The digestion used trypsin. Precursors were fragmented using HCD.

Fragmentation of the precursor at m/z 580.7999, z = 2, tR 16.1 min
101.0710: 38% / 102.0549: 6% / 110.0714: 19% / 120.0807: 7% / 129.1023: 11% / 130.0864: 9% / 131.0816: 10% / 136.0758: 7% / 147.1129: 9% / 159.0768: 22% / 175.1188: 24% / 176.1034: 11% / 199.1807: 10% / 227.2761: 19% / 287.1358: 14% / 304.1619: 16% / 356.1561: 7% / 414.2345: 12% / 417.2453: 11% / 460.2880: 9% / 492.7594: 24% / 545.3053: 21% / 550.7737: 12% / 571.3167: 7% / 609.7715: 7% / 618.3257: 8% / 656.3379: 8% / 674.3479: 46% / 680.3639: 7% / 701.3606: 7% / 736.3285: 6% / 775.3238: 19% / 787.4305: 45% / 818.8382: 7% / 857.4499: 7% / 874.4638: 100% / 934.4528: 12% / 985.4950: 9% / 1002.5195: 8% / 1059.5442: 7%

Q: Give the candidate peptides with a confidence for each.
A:
- TGQSLEQIER	99%

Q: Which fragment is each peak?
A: y1 175.12 | y2 304.16 | y3 417.25 | y4 545.31 | y5 674.35 | y6 787.43 | y7 874.46 | y8 1002.52 | y9 1059.54 | b2 159.08 | b3 287.14 | y5-H2O 656.34 | y8-NH3 985.50 | y8-H2O^2+ 492.76 | b4-H2O 356.16 | a2 131.08 | Q immonium 101.07 | E immonium 102.05

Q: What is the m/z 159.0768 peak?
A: m/z 159.0768 corresponds to b2, i.e. the first 2 residues (TG), charge 1+.